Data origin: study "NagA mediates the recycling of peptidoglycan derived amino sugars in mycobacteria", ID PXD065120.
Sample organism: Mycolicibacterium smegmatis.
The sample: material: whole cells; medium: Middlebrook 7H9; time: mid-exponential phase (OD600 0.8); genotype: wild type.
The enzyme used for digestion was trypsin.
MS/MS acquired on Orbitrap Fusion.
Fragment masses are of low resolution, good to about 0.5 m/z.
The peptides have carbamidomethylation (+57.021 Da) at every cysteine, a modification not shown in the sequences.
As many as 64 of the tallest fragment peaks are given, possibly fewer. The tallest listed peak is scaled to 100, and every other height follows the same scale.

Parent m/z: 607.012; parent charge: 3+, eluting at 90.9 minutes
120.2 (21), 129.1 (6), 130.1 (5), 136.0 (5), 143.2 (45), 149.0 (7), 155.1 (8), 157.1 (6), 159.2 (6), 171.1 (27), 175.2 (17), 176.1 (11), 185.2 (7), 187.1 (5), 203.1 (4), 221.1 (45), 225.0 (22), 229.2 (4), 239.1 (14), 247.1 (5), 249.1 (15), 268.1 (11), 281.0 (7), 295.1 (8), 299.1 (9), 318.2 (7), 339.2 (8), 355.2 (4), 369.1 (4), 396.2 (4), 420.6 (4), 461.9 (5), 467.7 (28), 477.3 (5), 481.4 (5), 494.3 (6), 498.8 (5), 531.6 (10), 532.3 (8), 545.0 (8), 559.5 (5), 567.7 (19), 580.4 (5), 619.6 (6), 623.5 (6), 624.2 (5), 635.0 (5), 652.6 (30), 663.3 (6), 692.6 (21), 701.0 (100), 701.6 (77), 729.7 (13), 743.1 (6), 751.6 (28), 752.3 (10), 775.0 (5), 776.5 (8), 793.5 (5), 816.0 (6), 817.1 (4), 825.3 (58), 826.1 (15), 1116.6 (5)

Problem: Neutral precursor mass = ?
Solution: 1818.014 Da, i.e. (m/z − 1.00728) × 3.

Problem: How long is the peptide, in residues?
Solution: The peptide is 17 residues long.

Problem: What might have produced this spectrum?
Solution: AVFTPGLAGLVLGEYRR, probability 99%

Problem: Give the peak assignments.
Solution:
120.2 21 immonium F
129.1 6 none
130.1 5 none
136.0 5 immonium Y
143.2 45 a2
149.0 7 none
155.1 8 none
157.1 6 none
159.2 6 none
171.1 27 b2
175.2 17 y1
176.1 11 none
185.2 7 none
187.1 5 none
203.1 4 none
221.1 45 none
225.0 22 none
229.2 4 none
239.1 14 none
247.1 5 none
249.1 15 none
268.1 11 none
281.0 7 none
295.1 8 none
299.1 9 none
318.2 7 b3
339.2 8 none
355.2 4 none
369.1 4 none
396.2 4 none
420.6 4 none
461.9 5 none
467.7 28 y13+++
477.3 5 y3-NH3
481.4 5 none
494.3 6 y3
498.8 5 none
531.6 10 y9++
532.3 8 none
545.0 8 none
559.5 5 none
567.7 19 y10++
580.4 5 none
619.6 6 none
623.5 6 y4
624.2 5 none
635.0 5 none
652.6 30 y12++
663.3 6 none
692.6 21 none
701.0 100 y13++
701.6 77 none
729.7 13 none
743.1 6 none
751.6 28 y14++
752.3 10 none
775.0 5 none
776.5 8 y6-NH3
793.5 5 y6
816.0 6 none
817.1 4 none
825.3 58 y15++
826.1 15 none
1116.6 5 y10-NH3

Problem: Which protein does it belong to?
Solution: DNA-binding response regulator, LuxR family protein (MSMEG_3240, A0QXB5), residues 127 to 143; it is shared, with other genes numbering 1.

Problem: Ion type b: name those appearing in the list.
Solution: b2 and b3.

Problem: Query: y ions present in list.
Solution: y1, y3, y4, y6, y9, y10, y12, y13, y14 and y15.

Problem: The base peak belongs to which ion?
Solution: At m/z 701.0: y13++, corresponding to the last 13 residues (PGLAGLVLGEYRR), charge 2+.